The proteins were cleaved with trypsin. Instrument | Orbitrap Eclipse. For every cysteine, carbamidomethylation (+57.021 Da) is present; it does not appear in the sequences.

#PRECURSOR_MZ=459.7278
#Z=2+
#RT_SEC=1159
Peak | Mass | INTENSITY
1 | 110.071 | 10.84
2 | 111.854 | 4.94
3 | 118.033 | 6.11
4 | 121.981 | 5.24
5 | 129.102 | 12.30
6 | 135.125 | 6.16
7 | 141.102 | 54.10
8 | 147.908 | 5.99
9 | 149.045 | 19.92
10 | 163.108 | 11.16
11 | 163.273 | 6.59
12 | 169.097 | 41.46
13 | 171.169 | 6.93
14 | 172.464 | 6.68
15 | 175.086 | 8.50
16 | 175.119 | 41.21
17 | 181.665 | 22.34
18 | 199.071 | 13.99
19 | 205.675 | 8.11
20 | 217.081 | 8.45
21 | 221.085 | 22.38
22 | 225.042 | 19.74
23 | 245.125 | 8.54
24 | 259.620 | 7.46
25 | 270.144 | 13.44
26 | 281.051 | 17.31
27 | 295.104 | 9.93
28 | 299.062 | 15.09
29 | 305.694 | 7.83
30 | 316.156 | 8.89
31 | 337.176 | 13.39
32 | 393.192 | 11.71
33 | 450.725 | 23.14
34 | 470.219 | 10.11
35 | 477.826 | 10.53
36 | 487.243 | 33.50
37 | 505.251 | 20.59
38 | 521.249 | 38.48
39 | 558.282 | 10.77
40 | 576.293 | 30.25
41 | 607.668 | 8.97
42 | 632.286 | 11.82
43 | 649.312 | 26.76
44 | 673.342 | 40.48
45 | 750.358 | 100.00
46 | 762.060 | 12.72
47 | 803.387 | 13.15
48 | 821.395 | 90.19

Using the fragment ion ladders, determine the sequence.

The precursor ion (m/z 459.7278, charge 2+) has a neutral mass of 917.441 Da.

y ions read from the C-terminal end; the starting point is water plus a proton (19.018):
y1 175.119: +156.101 = R
y3 393.192: +218.073 = possibly A + M(+15.99), or M + S (order not shown)
y4 521.249: +128.057 = Q
y5 649.312: +128.063 = Q
y6 750.358: +101.046 = T
y7 821.395: +71.037 = A
From the last y ion to the intact peptide (MH+): 97.05 = P

b series (read from the N-terminus; start 1.007, a proton):
b2 169.097: +168.090 = possibly A + P (order not shown)
b3 270.144: +101.047 = T

These singly charged ions give only part of the sequence: PATQQ<218.073>R.

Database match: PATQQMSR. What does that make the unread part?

The gap of 218.073 is MS, calculated 218.073.
Calculated mass 917.439 Da; observed 917.441 Da.

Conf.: very high
Explained peaks:
  750.358 y6
  821.395 y7
  141.102 a2
  169.097 b2
  175.119 y1
  521.249 y4
  649.312 y5
  450.725 prec-H2O++
  270.144 b3
  803.387 y7-H2O
  632.286 y5-NH3
  393.192 y3
  316.156 y5-H2O++
  245.125 y2-NH3